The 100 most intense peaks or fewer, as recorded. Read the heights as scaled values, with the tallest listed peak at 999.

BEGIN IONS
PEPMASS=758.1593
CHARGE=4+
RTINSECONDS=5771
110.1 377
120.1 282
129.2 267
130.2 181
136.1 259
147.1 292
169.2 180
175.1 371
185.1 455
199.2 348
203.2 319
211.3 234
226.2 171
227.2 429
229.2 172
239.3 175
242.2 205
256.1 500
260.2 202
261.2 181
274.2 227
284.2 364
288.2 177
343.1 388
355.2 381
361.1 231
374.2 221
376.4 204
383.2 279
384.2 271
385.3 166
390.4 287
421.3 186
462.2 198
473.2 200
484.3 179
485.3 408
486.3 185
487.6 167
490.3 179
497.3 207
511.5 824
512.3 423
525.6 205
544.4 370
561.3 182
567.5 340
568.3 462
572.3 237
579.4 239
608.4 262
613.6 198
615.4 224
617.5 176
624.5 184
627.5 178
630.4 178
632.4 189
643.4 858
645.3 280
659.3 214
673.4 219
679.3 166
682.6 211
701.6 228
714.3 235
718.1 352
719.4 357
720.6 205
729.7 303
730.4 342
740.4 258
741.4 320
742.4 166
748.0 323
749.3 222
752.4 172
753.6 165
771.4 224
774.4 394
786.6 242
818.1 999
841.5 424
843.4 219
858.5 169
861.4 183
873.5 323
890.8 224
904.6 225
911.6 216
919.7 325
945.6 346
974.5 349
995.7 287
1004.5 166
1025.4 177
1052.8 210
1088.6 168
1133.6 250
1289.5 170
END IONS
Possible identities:
  DSASFAPLHNPAHLIGIAEALK(+57.02)SFPQLK, more likely than not
Measured neutral mass: 3028.608 Da
Peaks accounted for:
147.1 → y_1
260.2 → y_2
485.3 → y_4
632.4 → y_5
719.4 → y_6
904.6 → y_7
1088.6 → y_9
911.6 → y_16^2
995.7 → y_18^2
1052.8 → y_19^2
748.0 → y_20^3
818.1 → y_22^3
841.5 → y_23^3
890.8 → y_24^3
919.7 → y_25^3
203.2 → b_2
274.2 → b_3
361.1 → b_4
579.4 → b_6
673.4 → b_13^2
729.7 → b_14^2
242.2 → y_2-H2O
185.1 → b_2-H2O
256.1 → b_3-H2O
343.1 → b_4-H2O
490.3 → b_5-H2O
175.1 → a_2
771.4 → b_8-H2O or b_22^3
786.6 → b_15^2 or y_14^2
110.1 → immonium H
120.1 → immonium F
720.6 → y_6 isotope

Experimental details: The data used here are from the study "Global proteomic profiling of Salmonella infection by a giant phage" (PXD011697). Cells pelleted, boiled in SDS buffer, separated on 12% SDS-PAGE, each lane cut into six slices, reduced (TCEP), alkylated (iodoacetamide), trypsin digested in gel; HPLC-ESI-MS/MS on Orbitrap Fusion Lumos. Sample conditions: organism: Salmonella enterica serovar Typhimurium; material: cells; medium: M9CA medium with glucose. Enzymatic digestion was performed using trypsin. Measured on Orbitrap Fusion Lumos. Fragment tolerance: 0.5 m/z.